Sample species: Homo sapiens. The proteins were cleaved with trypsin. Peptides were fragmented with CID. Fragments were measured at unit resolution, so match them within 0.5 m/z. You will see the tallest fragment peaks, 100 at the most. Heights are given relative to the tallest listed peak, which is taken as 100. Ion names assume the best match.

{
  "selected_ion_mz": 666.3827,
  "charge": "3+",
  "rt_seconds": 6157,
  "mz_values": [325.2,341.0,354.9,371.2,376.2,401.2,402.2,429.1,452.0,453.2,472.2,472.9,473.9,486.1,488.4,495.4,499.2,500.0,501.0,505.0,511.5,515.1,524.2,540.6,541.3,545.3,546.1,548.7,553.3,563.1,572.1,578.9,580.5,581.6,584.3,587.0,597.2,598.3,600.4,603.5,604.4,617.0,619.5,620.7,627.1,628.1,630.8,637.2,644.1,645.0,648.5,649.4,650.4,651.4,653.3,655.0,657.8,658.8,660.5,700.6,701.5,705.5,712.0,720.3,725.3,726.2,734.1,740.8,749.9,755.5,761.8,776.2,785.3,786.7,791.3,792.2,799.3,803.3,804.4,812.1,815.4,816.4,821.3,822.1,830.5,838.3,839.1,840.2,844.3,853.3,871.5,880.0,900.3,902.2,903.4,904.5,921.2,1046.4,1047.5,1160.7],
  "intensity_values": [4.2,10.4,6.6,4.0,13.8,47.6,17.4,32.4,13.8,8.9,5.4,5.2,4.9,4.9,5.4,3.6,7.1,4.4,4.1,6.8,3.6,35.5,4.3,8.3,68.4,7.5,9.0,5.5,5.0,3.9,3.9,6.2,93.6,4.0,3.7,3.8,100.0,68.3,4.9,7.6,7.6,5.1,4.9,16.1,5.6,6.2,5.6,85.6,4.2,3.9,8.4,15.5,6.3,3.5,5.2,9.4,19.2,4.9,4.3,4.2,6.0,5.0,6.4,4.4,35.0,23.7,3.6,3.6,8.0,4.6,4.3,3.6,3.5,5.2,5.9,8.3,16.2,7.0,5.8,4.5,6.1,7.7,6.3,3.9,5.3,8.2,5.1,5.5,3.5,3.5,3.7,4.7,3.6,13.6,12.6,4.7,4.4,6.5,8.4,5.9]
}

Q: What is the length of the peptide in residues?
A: 16 residues long.

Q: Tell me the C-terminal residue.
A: R, arginine.

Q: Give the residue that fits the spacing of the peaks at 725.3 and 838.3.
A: Gap: 113.0 | Match: leucine or isoleucine (L/I) | Residue mass: 113.1

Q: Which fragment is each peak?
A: [(401.2, "y(3)"), (597.2, "y(5)"), (725.3, "y(6)"), (838.3, "y(7)"), (472.2, "b(2)"), (803.3, "b(5)"), (902.2, "b(6)"), (1046.4, "b(8)"), (580.5, "b(9)++"), (637.2, "b(10)++"), (799.3, "b(13)++"), (402.2, "y(3) 13C"), (839.1, "y(7) 13C")]

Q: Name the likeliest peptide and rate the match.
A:
1) [TMT6plex]-ELMSLVSGLLQPVPER | confident